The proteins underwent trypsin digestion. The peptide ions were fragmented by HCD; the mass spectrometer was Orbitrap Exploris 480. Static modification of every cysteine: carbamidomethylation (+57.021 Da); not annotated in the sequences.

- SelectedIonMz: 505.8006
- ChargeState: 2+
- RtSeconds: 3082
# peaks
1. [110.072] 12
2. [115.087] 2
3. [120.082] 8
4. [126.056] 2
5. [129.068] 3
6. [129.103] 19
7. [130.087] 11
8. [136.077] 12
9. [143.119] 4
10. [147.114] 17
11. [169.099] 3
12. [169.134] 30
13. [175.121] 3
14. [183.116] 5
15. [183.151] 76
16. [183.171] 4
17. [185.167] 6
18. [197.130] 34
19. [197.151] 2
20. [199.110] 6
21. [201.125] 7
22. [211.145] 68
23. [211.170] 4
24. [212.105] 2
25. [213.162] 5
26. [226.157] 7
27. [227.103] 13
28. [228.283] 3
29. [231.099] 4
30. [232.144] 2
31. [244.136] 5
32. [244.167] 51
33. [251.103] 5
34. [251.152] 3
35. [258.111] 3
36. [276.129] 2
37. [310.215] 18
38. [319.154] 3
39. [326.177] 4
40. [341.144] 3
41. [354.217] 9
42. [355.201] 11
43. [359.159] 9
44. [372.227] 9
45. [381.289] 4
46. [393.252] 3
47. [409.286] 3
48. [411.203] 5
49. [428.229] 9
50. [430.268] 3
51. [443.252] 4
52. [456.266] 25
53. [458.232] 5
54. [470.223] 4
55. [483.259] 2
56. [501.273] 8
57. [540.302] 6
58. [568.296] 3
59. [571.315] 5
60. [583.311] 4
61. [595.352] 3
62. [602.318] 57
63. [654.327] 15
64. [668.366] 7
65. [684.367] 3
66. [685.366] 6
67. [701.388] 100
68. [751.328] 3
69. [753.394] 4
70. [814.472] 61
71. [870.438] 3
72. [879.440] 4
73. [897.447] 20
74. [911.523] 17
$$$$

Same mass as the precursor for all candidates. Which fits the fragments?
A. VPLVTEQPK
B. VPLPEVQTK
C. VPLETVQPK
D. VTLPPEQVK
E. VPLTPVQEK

A - VPLVTEQPK.

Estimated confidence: very high, 99%
Peaks accounted for:
129.103 y1-H2O
130.087 y1-NH3
147.114 y1
169.134 a2
183.116 VT-H2O internal
183.151 PL-CO internal
185.167 LV-CO internal
197.130 b2
201.125 VT internal
211.145 PL internal
213.162 LV internal
226.157 y2-H2O
231.099 TE internal
244.167 y2
258.111 EQ internal
310.215 b3
354.217 y3-H2O
355.201 y3-NH3
359.159 TEQ internal
372.227 y3
381.289 a4
409.286 b4
443.252 LVTE internal
456.266 y8(2+)
483.259 y4-H2O
501.273 y4
540.302 PLVTE internal
602.318 y5
668.366 PLVTEQ internal
684.367 y6-NH3
701.388 y6
814.472 y7
911.523 y8